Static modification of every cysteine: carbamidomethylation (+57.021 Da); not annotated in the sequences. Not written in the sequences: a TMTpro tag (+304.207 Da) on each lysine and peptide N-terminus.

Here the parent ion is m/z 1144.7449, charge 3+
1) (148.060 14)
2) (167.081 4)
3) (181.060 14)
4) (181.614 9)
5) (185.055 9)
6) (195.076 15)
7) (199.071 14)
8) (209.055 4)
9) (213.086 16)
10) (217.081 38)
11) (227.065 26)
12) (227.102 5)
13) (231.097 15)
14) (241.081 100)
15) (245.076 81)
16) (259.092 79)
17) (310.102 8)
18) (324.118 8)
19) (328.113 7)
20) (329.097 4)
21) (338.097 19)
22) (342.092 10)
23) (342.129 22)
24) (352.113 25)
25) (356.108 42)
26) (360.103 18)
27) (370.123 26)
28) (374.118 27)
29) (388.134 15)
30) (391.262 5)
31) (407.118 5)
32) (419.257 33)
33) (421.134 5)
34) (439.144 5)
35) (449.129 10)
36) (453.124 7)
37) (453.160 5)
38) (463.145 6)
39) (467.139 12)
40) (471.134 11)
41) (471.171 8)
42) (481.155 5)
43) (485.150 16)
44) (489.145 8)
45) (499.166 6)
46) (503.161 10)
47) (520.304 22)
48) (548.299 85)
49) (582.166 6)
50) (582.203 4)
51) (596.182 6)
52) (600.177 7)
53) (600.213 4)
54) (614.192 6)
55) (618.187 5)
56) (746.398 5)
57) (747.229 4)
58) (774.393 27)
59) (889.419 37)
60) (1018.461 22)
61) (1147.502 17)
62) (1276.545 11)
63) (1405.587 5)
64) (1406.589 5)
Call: NEPEDEEEEEEEEDEDEEEEDEDEE
Estimated probability: 90%
Modifications: only the fixed ones | Formula: C127[13C]7H191N27[15N]2O76 | Error: -0.6 ppm | Explained intensity: 48% | Cleavages seen: 9 of 24 | Protein match: High mobility group protein B2 (HMGB2, P26583) | Order not shown by the fragments: P3-E4, E10-E24
Labelled peaks:
- 548.30: b2
- 259.09: y2-H2O
- 889.42: b5
- 419.26: b1
- 374.12: y3-H2O
- 774.39: b4
- 370.12: int. EEE-H2O
- 342.13: int. PED
- 520.30: a2
- 1018.46: b6
- 360.10: int. DED
- 1147.50: b7
- 388.13: int. EEE
- 148.06: y1
- 1276.55: b8
- 342.09: int. DED-H2O
- 503.16: y4-H2O
- 489.15: int. EDED
- 471.17: int. EPED
- 324.12: int. PED-H2O
- 746.40: a4
- 618.19: y5-H2O
- 391.26: a1
- 1406.59: b9 isotope
- 1405.59: b9
- 600.21: int. PEDEE
- 747.23: y6-H2O

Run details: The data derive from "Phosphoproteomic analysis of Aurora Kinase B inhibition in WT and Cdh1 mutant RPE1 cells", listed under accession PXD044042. Species of origin: Homo sapiens. Sample details: strain: RPE1; material: cells; tmt mix: wild type and Cdh1 mutant, barasertib and untreated. The peptides result from digestion with trypsin. Fragmentation: HCD; instrument: Orbitrap Eclipse.